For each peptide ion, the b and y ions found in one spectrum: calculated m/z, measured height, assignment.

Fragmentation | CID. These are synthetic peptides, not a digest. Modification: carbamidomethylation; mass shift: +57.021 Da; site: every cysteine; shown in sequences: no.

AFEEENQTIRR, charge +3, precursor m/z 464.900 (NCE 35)
'166.1137': 1 y2^2 / '175.1190': 1 y1 / '219.1128': 18 b2 / '222.6557': 1 y3^2 / '273.1795': 1 y4^2 / '331.2201': 1 y2 / '337.2088': 1 y5^2 / '348.1554': 3 b3 /
'394.2303': 4 y6^2 / '444.3041': 2 y3 / '458.7516': 9 y7^2 / '477.1980': 1 b4 / '523.2729': 26 y8^2 / '545.3518': 1 y4 / '587.7942': 100 y9^2 / '606.2406': 1 b5 /
'609.7911': 1 b10^2 / '661.3284': 10 y10^2 / '673.4104': 1 y5 / '720.2835': 1 b6 / '787.4533': 1 y6 / '848.3421': 1 b7 / '949.3898': 1 b8

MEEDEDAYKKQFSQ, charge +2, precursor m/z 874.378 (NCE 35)
'261.0904': 8 b2 / '381.1768': 6 y3 / '390.1329': 10 b3 / '500.2665': 6 y8^2 / '505.1599': 19 b4 / '509.2354': 10 y4 / '556.2161': 2 b9^2 / '557.7800': 5 y9^2 /
'620.2635': 10 b10^2 / '622.3013': 42 y10^2 / '634.2025': 11 b5 / '637.3304': 50 y5 / '679.8148': 26 y11^2 / '684.2928': 9 b11^2 / '744.3361': 74 y12^2 / '749.2294': 31 b6 /
'757.8270': 57 b12^2 / '765.4254': 58 y6 / '801.3430': 100 b13^2 / '808.8574': 13 y13^2 / '820.2665': 23 b7 / '928.4887': 49 y7 / '983.3299': 25 b8 / '999.5258': 68 y8 /
'1111.4248': 7 b9 / '1114.5527': 40 y9 / '1239.5198': 32 b10 / '1243.5953': 29 y10 / '1358.6223': 11 y11 / '1367.5784': 19 b11 / '1487.6649': 7 y12 / '1514.6467': 13 b12 /
'1601.6788': 5 b13 / '1616.7075': 1 y13

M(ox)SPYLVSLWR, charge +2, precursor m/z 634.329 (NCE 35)
'235.0747': 17 b2 / '332.1275': 1 b3 / '361.1983': 11 y2 / '387.2371': 1 y6^2 / '474.2823': 8 y3 / '495.1908': 6 b4 / '517.2951': 60 y8^2 / '561.3143': 73 y4 /
'608.2748': 18 b5 / '660.3828': 32 y5 / '707.3433': 37 b6 / '773.4669': 20 y6 / '794.3753': 8 b7 / '907.4594': 7 b8 / '936.5302': 5 y7 / '1033.5829': 100 y8 /
'1093.5387': 6 b9 / '1120.6150': 3 y9

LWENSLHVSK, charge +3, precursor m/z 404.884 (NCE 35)
'147.1128': 1 y1 / '167.1103': 1 y3^2 / '234.1448': 3 y2 / '235.6397': 3 y4^2 / '292.1818': 1 y5^2 / '300.1707': 34 b2 / '333.2133': 3 y3 / '335.6978': 1 y6^2 /
'392.7192': 13 y7^2 / '429.2133': 1 b3 / '440.7192': 2 b7^2 / '457.2405': 100 y8^2 / '470.2722': 6 y4 / '490.2534': 1 b8^2 / '533.7695': 2 b9^2 / '550.2802': 40 y9^2 /
'583.3562': 1 y5 / '630.2882': 2 b5 / '670.3882': 3 y6 / '743.3723': 1 b6 / '784.4312': 2 y7 / '913.4738': 1 y8 / '979.4996': 1 b8

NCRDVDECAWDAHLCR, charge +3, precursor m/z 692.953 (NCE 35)
'216.0946': 1 b3^2 / '275.0808': 6 b2 / '293.1499': 11 y4^2 / '323.1423': 1 b5^2 / '328.6685': 28 y5^2 / '335.1496': 21 y2 / '380.6558': 3 b6^2 / '386.1819': 11 y6^2 /
'431.1820': 6 b3 / '445.1771': 6 b7^2 / '448.2337': 51 y3 / '479.2216': 36 y7^2 / '514.7402': 22 y8^2 / '525.1924': 2 b8^2 / '546.2089': 15 b4 / '560.7109': 8 b9^2 /
'585.2926': 83 y4 / '594.7555': 17 y9^2 / '645.2773': 40 b5 / '653.7506': 14 b10^2 / '656.3297': 77 y5 / '659.2768': 54 y10^2 / '711.2641': 19 b11^2 / '716.7903': 9 y11^2 /
'746.7827': 7 b12^2 / '760.3043': 65 b6 / '766.3245': 14 y12^2 / '771.3566': 100 y6 / '815.3121': 43 b13^2 / '823.8380': 9 y13^2 / '871.8541': 38 b14^2 / '889.3469': 33 b7 /
'951.8694': 20 b15^2 / '957.4360': 60 y7 / '1028.4730': 21 y8 / '1049.3776': 13 b8 / '1120.4147': 51 b9 / '1188.5037': 2 y9 / '1306.4939': 5 b10 / '1317.5463': 1 y10 /
'1421.5209': 10 b11 / '1492.5580': 11 b12

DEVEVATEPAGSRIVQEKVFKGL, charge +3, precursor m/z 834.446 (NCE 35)
'245.0768': 4 b2 / '282.1812': 1 y5^2 / '317.2183': 1 y3 / '344.1452': 7 b3 / '346.2287': 1 y6^2 / '464.2867': 1 y4 / '473.1878': 10 b4 / '474.7793': 1 y8^2 /
'524.3135': 1 y9^2 / '563.3552': 1 y5 / '572.2562': 5 b5 / '580.8555': 1 y10^2 / '643.2933': 4 b6 / '658.9061': 1 y11^2 / '671.3177': 1 b13^2 / '691.4501': 1 y6 /
'702.4221': 1 y12^2 / '730.9328': 2 y13^2 / '744.3410': 3 b7 / '766.4514': 2 y14^2 / '777.3939': 2 b15^2 / '814.9778': 49 y15^2 / '820.4927': 1 y7 / '841.4232': 1 b16^2 /
'873.3836': 3 b8 / '879.4991': 18 y16^2 / '905.9445': 1 b17^2 / '930.0229': 54 y17^2 / '948.5513': 2 y8 / '965.5414': 100 y18^2 / '969.9920': 1 b18^2 / '970.4364': 1 b9 /
'1015.0757': 55 y19^2 / '1019.5262': 1 b19^2 / '1041.4735': 1 b10 / '1047.6198': 1 y9 / '1079.5969': 54 y20^2 / '1093.0604': 1 b20^2 / '1098.4950': 1 b11 / '1129.1312': 15 y21^2 /
'1157.1079': 2 b21^2 / '1160.7037': 1 y10 / '1185.5270': 1 b12 / '1185.6187': 1 b22^2 / '1193.6525': 1 y22^2 / '1341.6281': 1 b13 / '1454.7122': 1 b14 / '1460.8584': 1 y13 /
'1553.7805': 1 b15 / '1628.9482': 1 y15

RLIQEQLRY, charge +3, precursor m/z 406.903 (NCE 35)
'182.0812': 39 y1 / '192.1419': 3 b3^2 / '226.1368': 11 y3^2 / '256.1712': 51 b4^2 / '270.1924': 17 b2 / '290.1661': 15 y4^2 / '320.6925': 62 b5^2 / '338.1823': 28 y2 /
'354.6874': 12 y5^2 / '383.2765': 67 b3 / '384.7218': 67 b6^2 / '418.7167': 8 y6^2 / '441.2638': 24 b7^2 / '451.2664': 100 y3 / '511.3351': 52 b4 / '519.3143': 57 b8^2 /
'579.3250': 49 y4 / '640.3777': 13 b5 / '708.3675': 28 y5 / '768.4363': 4 b6 / '836.4261': 1 y6

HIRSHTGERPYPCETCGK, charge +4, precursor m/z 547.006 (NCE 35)
'165.4326': 1 b4^3 / '204.1293': 3 b3^2 / '204.1343': 3 y2 / '211.1190': 1 b5^3 / '233.1099': 2 y4^2 / '244.8015': 1 b6^3 / '247.6453': 1 b4^2 / '251.1503': 3 b2 /
'306.8229': 2 b8^3 / '316.1748': 5 b5^2 / '358.8566': 2 b9^3 / '364.1649': 4 y3 / '366.6986': 4 b6^2 / '391.2075': 2 b10^3 / '395.2094': 2 b7^2 / '407.2514': 2 b3 /
'423.1901': 2 y10^3 / '426.1729': 9 y7^2 / '445.5619': 5 b11^3 / '465.2126': 11 y4 / '466.2043': 6 y11^3 / '477.9128': 5 b12^3 / '485.2115': 6 y12^3 / '494.2834': 6 b4 /
'507.7046': 9 y8^2 / '518.8940': 8 y13^3 / '531.2564': 25 b13^3 / '537.7812': 100 b9^2 / '564.5803': 5 y14^3 / '574.2706': 15 b14^3 / '586.3076': 4 b10^2 / '593.5910': 6 y15^3 /
'594.2552': 5 y5 / '607.9532': 12 b15^3 / '631.3423': 7 b5 / '634.2816': 7 y10^2 / '645.6247': 25 y16^3 / '661.2967': 6 b16^3 / '667.8392': 14 b11^2 / '680.3039': 11 b17^3 /
'683.3194': 57 y17^3 / '698.8029': 5 y11^2 / '716.3657': 3 b12^2 / '727.3136': 21 y12^2 / '732.3900': 1 b6 / '754.2858': 6 y6 / '777.8374': 18 y13^2 / '789.4114': 1 b7 /
'851.3386': 7 y7 / '860.9023': 6 b14^2 / '918.4540': 1 b8 / '967.9334': 1 y16^2 / '991.4414': 1 b16^2 / '1024.4755': 1 y17^2 / '1074.5552': 1 b9 / '1111.4547': 1 y9 /
'1171.6079': 1 b10 / '1453.6199': 1 y12

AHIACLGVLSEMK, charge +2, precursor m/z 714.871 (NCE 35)
'209.1033': 17 b2 / '278.1533': 7 y2 / '322.1874': 31 b3 / '362.1840': 1 b7^2 / '382.2046': 1 y7^2 / '393.2245': 9 b4 / '407.1959': 3 y3 / '411.7182': 1 b8^2 /
'438.7466': 1 y8^2 / '468.2602': 1 b9^2 / '494.2279': 15 y4 / '511.7762': 3 b10^2 / '553.2551': 12 b5 / '554.2805': 4 y10^2 / '576.2975': 2 b11^2 / '607.3120': 29 y5 /
'641.8177': 3 b12^2 / '666.3392': 39 b6 / '679.3520': 23 y12^2 / '706.3804': 44 y6 / '723.3607': 6 b7 / '763.4019': 35 y7 / '822.4291': 20 b8 / '876.4859': 21 y8 /
'935.5131': 22 b9 / '1022.5452': 10 b10 / '1036.5166': 31 y9 / '1107.5537': 100 y10 / '1151.5878': 7 b11 / '1220.6377': 77 y11 / '1282.6283': 7 b12

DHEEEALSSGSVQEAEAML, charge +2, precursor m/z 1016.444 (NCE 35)
'334.1795': 2 y3 / '382.1357': 2 b3 / '463.2221': 5 y4 / '511.1783': 6 b4 / '528.2175': 1 b10^2 / '534.2592': 4 y5 / '621.2676': 1 b12^2 / '640.2209': 10 b5 /
'663.3018': 5 y6 / '685.2969': 3 b13^2 / '711.2580': 27 b6 / '749.8182': 4 b14^2 / '785.3368': 4 b15^2 / '791.3604': 22 y7 / '824.3421': 78 b7 / '849.8581': 25 b16^2 /
'885.3766': 100 b17^2 / '890.4288': 8 y8 / '911.3741': 33 b8 / '950.8969': 78 b18^2 / '958.9307': 15 y18^2 / '977.4608': 5 y9 / '998.4061': 28 b9 / '1034.4823': 4 y10 /
'1055.4276': 7 b10 / '1121.5143': 20 y11 / '1142.4596': 14 b11 / '1208.5464': 46 y12 / '1241.5281': 14 b12 / '1321.6304': 13 y13 / '1369.5867': 18 b13 / '1392.6675': 7 y14 /
'1498.6293': 18 b14 / '1521.7101': 3 y15 / '1569.6664': 17 b15 / '1650.7527': 1 y16 / '1698.7090': 16 b16 / '1769.7461': 8 b17 / '1779.7953': 1 y17

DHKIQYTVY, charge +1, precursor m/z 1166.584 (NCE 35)
'381.1881': 2 b3 / '382.1973': 1 y3 / '494.2722': 6 b4 / '545.2606': 1 y4 / '622.3307': 6 b5 / '673.3192': 1 y5 / '785.3940': 18 b6 / '786.4033': 2 y6 /
'886.4418': 17 b7 / '914.4982': 9 y7 / '985.5101': 100 b8 / '1051.5571': 38 y8

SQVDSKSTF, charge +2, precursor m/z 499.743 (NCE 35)
'166.0863': 9 y1 / '216.0979': 61 b2 / '267.1339': 3 y2 / '285.1501': 1 y5^2 / '315.1663': 21 b3 / '323.1638': 1 b6^2 / '342.6636': 1 y6^2 / '354.1660': 2 y3 /
'366.6798': 1 b7^2 / '392.1978': 1 y7^2 / '417.2036': 4 b8^2 / '430.1932': 6 b4 / '456.2271': 2 y8^2 / '482.2609': 54 y4 / '517.2253': 3 b5 / '569.2930': 12 y5 /
'645.3203': 3 b6 / '684.3199': 60 y6 / '732.3522': 5 b7 / '783.3883': 100 y7 / '833.4000': 23 b8 / '911.4469': 1 y8

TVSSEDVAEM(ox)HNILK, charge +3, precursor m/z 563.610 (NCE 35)
'187.1441': 3 y3^2 / '201.1234': 100 b2 / '244.1656': 2 y4^2 / '260.1969': 2 y2 / '288.1554': 7 b3 / '373.2809': 2 y3 / '375.1874': 1 b4 / '386.2127': 5 y6^2 /
'450.7340': 4 y7^2 / '486.2526': 5 y8^2 / '487.3239': 2 y4 / '504.2300': 2 b5 / '535.7868': 38 y9^2 / '593.3002': 17 y10^2 / '601.7534': 5 b11^2 / '619.2570': 6 b6 /
'624.3828': 2 y5 / '657.8215': 24 y11^2 / '701.3376': 48 y12^2 / '715.3168': 5 b13^2 / '718.3254': 7 b7 / '771.4182': 6 y6 / '789.3625': 1 b8 / '794.3878': 21 y14^2 /
'900.4608': 4 y7 / '918.4051': 1 b9 / '971.4979': 2 y8 / '1070.5663': 1 y9